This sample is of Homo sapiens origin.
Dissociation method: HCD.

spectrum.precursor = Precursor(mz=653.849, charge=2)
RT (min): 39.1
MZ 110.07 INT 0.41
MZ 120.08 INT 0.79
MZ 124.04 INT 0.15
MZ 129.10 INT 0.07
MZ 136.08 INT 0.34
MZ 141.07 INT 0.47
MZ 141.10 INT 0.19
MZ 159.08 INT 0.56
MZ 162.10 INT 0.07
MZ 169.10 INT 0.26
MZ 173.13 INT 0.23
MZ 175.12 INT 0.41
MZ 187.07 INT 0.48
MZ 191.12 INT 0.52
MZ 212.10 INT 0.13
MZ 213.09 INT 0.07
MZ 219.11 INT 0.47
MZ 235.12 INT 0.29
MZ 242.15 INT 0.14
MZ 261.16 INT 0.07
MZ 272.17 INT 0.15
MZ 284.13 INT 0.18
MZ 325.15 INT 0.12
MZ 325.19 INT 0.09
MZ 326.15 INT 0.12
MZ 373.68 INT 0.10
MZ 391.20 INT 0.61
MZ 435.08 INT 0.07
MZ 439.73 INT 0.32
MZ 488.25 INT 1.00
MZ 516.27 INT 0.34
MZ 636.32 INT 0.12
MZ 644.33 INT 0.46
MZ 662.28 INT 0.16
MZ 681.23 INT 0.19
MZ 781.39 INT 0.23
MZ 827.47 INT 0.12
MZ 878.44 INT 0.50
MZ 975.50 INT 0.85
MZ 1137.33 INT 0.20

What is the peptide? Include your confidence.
{"AFLPPHQGFHR": "99%"}

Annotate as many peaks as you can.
{"488.25": "y8(2+)", "975.50": "y8", "120.08": "imm. F", "391.20": "y6(2+)", "191.12": "a2", "878.44": "y7", "219.11": "b2", "644.33": "y5", "110.07": "imm. H", "175.12": "y1", "516.27": "y4", "439.73": "y7(2+)", "235.12": "PH internal", "781.39": "y6"}

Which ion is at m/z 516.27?
The m/z 516.27 peak is y4, meaning the last 4 residues (GFHR), charge 1+.